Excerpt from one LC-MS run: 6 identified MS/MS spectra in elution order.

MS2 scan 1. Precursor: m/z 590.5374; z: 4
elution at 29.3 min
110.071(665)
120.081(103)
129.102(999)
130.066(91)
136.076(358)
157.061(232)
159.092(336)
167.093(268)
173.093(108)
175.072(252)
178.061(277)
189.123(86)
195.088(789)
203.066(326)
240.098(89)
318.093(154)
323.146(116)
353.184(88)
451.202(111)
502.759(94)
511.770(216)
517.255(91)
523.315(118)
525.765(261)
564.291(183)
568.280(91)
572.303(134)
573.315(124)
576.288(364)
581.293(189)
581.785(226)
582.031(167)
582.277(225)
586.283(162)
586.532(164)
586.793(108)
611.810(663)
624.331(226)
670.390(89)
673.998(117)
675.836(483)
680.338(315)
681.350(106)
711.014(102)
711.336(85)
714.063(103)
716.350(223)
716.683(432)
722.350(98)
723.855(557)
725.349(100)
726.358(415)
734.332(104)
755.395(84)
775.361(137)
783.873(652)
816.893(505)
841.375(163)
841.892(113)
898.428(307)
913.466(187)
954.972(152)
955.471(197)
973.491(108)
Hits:
1. GHQQLYWSHPRKFGQGSRSC (probable)
Labelled peaks: y11++ (611.810) | y12++ (680.338) | y13++ (723.855) | y14++ (816.893) | y15++ (898.428) | y16++ (954.972) | y18+++ (722.350) | b2 (195.088) | b3 (323.146) | b4 (451.202) | b5 (564.291) | a2 (167.093) | parent-NH3++++ (586.283) | Imm-H (110.071) | Imm-F (120.081) | Imm-Y (136.076) | Imm-W (159.092) | parent-NH3++++ iso1 (586.532) | y16++ iso1 (955.471)

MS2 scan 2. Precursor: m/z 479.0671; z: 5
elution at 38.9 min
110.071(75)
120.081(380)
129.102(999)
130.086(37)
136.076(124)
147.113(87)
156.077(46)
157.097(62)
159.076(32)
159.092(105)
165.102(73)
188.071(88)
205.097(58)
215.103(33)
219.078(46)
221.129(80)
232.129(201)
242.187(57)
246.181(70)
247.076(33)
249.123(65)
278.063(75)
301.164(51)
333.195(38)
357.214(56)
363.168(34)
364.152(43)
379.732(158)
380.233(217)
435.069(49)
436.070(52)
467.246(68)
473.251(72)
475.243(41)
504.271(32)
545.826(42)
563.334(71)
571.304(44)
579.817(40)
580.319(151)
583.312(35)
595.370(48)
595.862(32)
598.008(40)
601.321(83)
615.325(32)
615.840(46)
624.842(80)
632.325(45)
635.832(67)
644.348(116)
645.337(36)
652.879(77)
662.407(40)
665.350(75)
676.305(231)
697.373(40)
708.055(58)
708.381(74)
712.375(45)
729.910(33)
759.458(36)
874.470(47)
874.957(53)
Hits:
1. GVIKVFNDMKVRKSSTPEEVK (confident)
Labelled peaks: y1 (147.113) | y2 (246.181) | y4 (504.271) | y5 (601.321) | y5++ (301.164) | y15+++ (583.312) | y16+++ (632.325) | y17+++ (665.350) | y18+++ (708.055) | b2 (157.097) | b7++ (379.732) | y1-NH3 (130.086) | y3-H2O (357.214) | a2 (129.102) | a3 (242.187) | internal-DM-CO (219.078) | internal-DM (247.076) | Imm-F (120.081)

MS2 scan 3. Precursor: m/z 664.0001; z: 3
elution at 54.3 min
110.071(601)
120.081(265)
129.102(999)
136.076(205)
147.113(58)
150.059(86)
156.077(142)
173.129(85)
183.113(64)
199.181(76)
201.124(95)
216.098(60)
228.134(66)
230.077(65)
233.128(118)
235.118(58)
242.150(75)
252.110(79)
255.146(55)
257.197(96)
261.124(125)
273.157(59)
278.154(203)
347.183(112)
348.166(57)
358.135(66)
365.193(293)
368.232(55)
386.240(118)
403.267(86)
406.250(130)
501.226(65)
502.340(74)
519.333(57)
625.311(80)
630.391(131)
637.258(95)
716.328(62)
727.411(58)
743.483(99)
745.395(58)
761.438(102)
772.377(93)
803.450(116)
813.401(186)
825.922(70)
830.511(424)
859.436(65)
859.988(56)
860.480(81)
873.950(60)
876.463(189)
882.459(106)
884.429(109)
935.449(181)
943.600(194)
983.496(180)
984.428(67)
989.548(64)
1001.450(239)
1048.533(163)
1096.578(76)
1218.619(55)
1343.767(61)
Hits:
1. LNHPYFNDLDNQIKKM (confident)
Labelled peaks: y1 (150.059) | y2 (278.154) | y3 (406.250) | y4 (519.333) | y6 (761.438) | y7 (876.463) | y8 (989.548) | y10 (1218.619) | y13++ (813.401) | b2 (228.134) | b3 (365.193) | b5 (625.311) | b6 (772.377) | b8 (1001.450) | b8++ (501.226) | y2-NH3 (261.124) | y7-NH3 (859.436) | b3-H2O (347.183) | b3-NH3 (348.166) | b8-NH3 (984.428) | internal-ND (230.077) | internal-HP (235.118) | internal-QI (242.150) | internal-NH (252.110) | internal-KK (257.197) | internal-DNQ (358.135) | internal-PYFND (637.258) | Imm-H (110.071) | Imm-F (120.081) | Imm-Y (136.076)
Further peaks fit a co-eluting peptide: GSKIYVDDGLISLQVKQK, charge 3, m/z 664.38; its peaks: y1 (147.113) | b3 (273.157) | b4 (386.240) | y3 (403.267) | y5 (630.391) | y6 (743.483) | y7 (830.511) | b9 (935.449) | y8 (943.600) | b10 (1048.533)

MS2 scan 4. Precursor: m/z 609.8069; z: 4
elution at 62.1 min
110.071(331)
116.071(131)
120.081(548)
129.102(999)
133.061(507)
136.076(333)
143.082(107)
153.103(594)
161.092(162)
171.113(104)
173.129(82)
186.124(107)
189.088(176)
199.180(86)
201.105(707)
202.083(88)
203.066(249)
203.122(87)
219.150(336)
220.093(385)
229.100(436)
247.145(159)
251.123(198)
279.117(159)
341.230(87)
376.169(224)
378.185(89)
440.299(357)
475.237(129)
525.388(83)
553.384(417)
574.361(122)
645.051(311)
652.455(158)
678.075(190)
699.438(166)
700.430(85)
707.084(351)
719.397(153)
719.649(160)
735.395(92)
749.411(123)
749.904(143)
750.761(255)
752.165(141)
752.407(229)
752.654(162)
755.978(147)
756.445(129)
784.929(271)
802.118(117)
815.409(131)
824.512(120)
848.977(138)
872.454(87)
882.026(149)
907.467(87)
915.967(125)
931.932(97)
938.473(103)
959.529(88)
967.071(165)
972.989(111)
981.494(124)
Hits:
1. PMFVMGVNHEKYDNSLKIISN (probable)
Labelled peaks: y1 (133.061) | y2 (220.093) | y5 (574.361) | y16++ (915.967) | y17++ (981.494) | b2 (229.100) | b3 (376.169) | b4 (475.237) | b16++ (931.932) | y2-H2O (202.083) | y2-NH3 (203.066) | a2 (201.105) | internal-MFV (378.185) | Imm-H (110.071) | Imm-F (120.081) | Imm-Y (136.076)

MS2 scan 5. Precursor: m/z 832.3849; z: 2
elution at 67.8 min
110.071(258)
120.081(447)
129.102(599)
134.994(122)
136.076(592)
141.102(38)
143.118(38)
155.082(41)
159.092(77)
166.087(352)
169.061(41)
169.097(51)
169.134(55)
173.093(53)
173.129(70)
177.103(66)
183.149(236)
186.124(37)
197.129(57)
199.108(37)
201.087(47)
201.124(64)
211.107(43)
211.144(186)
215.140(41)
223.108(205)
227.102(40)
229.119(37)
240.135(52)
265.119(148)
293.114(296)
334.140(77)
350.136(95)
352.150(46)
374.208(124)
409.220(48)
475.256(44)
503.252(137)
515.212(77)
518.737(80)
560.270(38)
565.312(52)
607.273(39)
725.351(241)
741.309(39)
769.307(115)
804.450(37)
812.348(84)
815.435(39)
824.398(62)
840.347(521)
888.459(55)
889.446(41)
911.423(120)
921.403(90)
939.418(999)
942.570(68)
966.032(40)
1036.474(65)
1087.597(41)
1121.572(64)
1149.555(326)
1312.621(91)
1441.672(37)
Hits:
1. DSGDGVTHAVPIYEGF (confident)
Labelled peaks: y1 (166.087) | y2 (223.108) | y3 (352.150) | y4 (515.212) | y6 (725.351) | b8 (769.307) | b9 (840.347) | b10 (939.418) | b11 (1036.474) | b11++ (518.737) | b12 (1149.555) | b13 (1312.621) | b14 (1441.672) | y3-H2O (334.140) | b10-H2O (921.403) | a10 (911.423) | internal-VP-CO (169.134) | internal-VT-CO (173.129) | internal-PI-CO (183.149) | internal-VP (197.129) | internal-VT (201.124) | internal-PI (211.144) | internal-YE-CO (265.119) | internal-YE (293.114) | internal-YEG (350.136) | internal-PIY (374.208) | internal-VTHA (409.220) | internal-PIYE (503.252) | internal-PIYEG (560.270) | Imm-H (110.071) | Imm-F (120.081) | Imm-Y (136.076)

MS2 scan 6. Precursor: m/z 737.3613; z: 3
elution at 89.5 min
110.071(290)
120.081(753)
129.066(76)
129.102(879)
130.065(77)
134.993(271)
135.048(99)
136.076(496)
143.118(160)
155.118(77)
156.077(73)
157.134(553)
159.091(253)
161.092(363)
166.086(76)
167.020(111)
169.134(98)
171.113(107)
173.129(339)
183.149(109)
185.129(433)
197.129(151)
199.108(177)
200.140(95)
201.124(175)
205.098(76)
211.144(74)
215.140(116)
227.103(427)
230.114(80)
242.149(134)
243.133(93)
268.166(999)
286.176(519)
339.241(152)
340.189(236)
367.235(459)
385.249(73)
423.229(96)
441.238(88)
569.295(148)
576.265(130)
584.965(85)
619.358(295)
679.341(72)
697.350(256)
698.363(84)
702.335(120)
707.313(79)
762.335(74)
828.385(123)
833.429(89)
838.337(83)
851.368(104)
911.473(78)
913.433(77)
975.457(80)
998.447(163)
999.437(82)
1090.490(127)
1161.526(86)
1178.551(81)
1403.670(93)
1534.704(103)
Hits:
1. ALTVPELTQQMFDAKNMMAA (probable)
Labelled peaks: y2 (161.092) | y9 (998.447) | b2 (185.129) | b3 (286.176) | b4 (385.249) | b3-H2O (268.166) | b4-H2O (367.235) | a2 (157.134) | internal-PEL (340.189) | internal-PELT (441.238) | internal-PELTQ (569.295) | internal-PELTQQ (697.350) | Imm-F (120.081)

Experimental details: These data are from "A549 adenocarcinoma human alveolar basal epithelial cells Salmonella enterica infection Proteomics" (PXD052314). Species in the dataset: Escherichia coli and Homo sapiens. Sample conditions: strain: A549; material: cells. Enzyme: none (no digestion step). Recorded with HCD fragmentation (instrument: Orbitrap Exploris 480).